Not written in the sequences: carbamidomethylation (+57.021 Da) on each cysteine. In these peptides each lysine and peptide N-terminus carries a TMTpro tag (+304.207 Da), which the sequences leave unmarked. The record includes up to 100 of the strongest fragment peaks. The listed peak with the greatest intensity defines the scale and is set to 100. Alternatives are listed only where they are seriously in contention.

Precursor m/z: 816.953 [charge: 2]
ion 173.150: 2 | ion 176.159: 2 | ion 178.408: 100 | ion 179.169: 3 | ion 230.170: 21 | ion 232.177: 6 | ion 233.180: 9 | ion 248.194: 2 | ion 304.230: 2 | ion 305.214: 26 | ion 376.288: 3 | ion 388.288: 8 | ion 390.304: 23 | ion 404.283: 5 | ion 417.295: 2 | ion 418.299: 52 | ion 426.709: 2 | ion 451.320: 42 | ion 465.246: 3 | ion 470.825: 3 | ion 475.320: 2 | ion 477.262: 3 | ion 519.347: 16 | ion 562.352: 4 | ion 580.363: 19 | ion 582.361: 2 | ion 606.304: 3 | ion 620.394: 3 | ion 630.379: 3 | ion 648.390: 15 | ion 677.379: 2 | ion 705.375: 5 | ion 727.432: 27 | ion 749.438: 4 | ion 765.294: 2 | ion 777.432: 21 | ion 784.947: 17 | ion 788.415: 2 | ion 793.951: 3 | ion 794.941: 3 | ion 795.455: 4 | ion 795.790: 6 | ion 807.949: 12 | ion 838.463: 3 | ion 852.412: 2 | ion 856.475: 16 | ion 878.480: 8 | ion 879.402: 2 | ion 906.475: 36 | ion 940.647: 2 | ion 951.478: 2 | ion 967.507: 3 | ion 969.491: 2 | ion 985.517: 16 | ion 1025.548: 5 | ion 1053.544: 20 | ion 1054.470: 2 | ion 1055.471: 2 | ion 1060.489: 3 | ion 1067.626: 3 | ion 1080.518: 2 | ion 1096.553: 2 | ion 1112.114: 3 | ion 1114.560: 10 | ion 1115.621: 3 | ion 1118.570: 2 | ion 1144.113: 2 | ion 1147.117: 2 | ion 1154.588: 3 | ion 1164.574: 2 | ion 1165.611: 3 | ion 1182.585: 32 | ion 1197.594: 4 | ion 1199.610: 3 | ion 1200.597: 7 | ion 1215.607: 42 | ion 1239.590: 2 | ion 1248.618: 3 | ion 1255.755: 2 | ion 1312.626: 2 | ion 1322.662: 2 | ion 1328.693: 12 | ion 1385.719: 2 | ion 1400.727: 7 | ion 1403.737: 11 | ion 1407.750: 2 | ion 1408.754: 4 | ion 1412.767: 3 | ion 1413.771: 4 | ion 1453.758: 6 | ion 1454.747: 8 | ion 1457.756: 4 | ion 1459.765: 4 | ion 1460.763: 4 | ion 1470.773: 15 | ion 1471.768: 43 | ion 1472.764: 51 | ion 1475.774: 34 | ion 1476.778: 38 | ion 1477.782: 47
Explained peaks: 451.320 y1 +K; 580.363 y2 +E; 727.432 y3 +F; 856.475 y4 +E; 985.517 y5 +E; 1114.560 y6 +E; 1215.607 y7 +T; 418.299 b1 +I; 519.347 b2 +T; 648.390 b3 +E; 777.432 b4 +E; 906.475 b5 +E; 1053.544 b6 +F; 1182.585 b7 +E; 562.352 y2-18; 838.463 y4-18; 967.507 y5-18; 1096.553 y6-18; 1197.594 y7-18; 630.379 b3-18; 1164.574 b7-18; 390.304 a1; 620.394 a3; 749.438 a4; 878.480 a5; 1025.548 a6; 1154.588 a7; 807.949 parent-18(2+); 305.214 tag ion
Ranked matches:
* ITEEEFEK (high, 99%)
Modified residues: only the fixed ones
Formula: C61[13C]14H119N11[15N]4O24
Monoisotopic mass: 1631.8903 Da
Cleavages seen: 7 of 7
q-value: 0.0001
Source protein: ATP-dependent RNA helicase DDX55 (DDX55, Q8NHQ9)
Residues: 569-576
Neutral mass: 1631.891 Da
Stretches of unproven order: none

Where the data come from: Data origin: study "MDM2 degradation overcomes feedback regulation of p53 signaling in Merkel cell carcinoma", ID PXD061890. Taxonomy: Homo sapiens. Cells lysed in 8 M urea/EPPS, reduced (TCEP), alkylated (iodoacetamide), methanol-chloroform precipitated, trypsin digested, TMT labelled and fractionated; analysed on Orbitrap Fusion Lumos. The peptides result from digestion with trypsin. Mass spectrometer Orbitrap Fusion Lumos, fragmentation HCD.